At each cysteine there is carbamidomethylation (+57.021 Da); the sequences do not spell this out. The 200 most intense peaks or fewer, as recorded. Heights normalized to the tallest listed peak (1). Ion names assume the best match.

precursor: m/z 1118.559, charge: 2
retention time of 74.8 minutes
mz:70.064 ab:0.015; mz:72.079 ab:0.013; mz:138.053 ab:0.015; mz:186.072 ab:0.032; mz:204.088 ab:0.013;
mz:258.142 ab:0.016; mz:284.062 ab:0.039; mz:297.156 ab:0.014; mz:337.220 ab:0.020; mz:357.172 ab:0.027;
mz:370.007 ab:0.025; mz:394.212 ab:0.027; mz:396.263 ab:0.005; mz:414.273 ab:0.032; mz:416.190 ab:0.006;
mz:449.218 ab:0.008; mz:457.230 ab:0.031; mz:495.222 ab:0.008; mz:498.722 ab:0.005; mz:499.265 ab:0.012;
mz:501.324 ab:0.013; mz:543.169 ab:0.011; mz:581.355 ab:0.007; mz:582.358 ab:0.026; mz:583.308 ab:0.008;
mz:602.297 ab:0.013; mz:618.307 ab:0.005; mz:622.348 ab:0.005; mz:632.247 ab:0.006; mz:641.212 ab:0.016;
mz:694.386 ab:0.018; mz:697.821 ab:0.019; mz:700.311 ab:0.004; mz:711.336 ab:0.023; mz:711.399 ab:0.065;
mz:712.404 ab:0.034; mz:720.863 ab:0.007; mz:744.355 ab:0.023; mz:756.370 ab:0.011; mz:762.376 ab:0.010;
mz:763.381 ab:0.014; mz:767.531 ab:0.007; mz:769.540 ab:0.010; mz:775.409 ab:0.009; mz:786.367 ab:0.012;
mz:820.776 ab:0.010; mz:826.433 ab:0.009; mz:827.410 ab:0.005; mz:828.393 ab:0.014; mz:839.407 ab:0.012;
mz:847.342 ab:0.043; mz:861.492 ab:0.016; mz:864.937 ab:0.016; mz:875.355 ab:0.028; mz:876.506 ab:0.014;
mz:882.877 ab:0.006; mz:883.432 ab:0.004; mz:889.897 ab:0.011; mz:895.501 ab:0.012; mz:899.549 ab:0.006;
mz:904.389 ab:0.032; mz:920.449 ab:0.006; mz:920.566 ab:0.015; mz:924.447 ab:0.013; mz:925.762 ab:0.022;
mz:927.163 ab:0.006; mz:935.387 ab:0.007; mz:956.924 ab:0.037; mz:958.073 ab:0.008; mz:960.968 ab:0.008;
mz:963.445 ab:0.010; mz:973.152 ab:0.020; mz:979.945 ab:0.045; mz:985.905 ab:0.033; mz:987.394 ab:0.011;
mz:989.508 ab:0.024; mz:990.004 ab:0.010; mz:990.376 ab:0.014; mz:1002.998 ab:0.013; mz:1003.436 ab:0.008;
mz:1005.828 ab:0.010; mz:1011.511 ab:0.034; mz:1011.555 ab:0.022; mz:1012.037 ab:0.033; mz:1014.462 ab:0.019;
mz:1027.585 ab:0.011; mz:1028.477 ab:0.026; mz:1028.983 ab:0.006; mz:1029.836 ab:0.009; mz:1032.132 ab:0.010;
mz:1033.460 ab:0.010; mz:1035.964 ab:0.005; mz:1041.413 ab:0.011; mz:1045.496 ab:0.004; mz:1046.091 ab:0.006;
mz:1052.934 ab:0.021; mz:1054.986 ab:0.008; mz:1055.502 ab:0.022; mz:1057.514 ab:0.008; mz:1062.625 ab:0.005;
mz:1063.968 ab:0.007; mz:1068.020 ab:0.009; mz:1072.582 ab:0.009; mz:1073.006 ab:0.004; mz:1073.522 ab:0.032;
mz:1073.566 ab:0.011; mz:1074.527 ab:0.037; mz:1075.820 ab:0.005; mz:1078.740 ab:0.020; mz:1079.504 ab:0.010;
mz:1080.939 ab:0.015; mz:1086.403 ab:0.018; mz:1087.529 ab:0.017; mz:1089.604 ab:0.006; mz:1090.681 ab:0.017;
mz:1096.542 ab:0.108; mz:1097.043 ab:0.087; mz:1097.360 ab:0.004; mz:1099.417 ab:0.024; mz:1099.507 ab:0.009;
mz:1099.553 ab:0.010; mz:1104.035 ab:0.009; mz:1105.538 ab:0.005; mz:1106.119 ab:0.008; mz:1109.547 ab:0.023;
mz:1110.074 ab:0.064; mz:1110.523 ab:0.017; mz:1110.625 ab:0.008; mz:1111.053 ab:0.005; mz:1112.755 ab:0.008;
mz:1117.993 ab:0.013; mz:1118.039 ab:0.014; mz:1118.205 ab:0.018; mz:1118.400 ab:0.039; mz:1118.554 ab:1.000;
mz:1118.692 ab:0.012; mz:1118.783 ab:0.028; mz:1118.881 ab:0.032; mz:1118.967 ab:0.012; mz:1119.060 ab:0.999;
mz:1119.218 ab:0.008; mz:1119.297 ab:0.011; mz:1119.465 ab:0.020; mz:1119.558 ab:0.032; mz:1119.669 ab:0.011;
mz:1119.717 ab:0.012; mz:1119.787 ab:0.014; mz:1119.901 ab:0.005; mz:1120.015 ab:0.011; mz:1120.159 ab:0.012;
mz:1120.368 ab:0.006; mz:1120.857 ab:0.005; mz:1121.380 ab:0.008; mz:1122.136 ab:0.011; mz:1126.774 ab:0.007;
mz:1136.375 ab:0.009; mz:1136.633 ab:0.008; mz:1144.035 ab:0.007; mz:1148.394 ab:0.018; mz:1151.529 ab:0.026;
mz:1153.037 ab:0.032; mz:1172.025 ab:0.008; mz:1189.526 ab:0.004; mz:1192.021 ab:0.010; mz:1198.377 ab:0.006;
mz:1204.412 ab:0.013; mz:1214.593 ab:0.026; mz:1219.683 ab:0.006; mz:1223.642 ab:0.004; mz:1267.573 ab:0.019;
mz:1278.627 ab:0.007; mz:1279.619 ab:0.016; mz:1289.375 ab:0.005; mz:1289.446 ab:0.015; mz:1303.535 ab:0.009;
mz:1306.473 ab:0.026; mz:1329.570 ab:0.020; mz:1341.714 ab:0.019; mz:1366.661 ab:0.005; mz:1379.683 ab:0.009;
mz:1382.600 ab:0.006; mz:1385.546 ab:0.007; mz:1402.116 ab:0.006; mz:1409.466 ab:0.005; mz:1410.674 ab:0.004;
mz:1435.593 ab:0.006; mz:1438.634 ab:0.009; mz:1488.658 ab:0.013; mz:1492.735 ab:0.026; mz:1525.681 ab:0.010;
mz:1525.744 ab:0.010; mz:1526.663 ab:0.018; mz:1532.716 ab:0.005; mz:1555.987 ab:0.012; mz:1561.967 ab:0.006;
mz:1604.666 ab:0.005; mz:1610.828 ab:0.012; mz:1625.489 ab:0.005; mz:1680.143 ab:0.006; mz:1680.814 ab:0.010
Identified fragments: nothing assigned
Plausible peptides: not identified
Measured neutral mass: 2235.103 Da

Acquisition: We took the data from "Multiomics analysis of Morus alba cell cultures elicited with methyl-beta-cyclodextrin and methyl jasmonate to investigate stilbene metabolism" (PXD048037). Sample origin: Morus alba. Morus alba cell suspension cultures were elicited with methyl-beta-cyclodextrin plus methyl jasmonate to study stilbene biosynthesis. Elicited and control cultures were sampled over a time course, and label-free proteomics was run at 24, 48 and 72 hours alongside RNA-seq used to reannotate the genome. Recorded for this sample: material: suspension culture cells; extract: total protein, phenol extraction, tryptic digest. Protease for the digest: trypsin. Recorded with CID fragmentation (instrument: 6550 iFunnel Q-TOF LC/MS).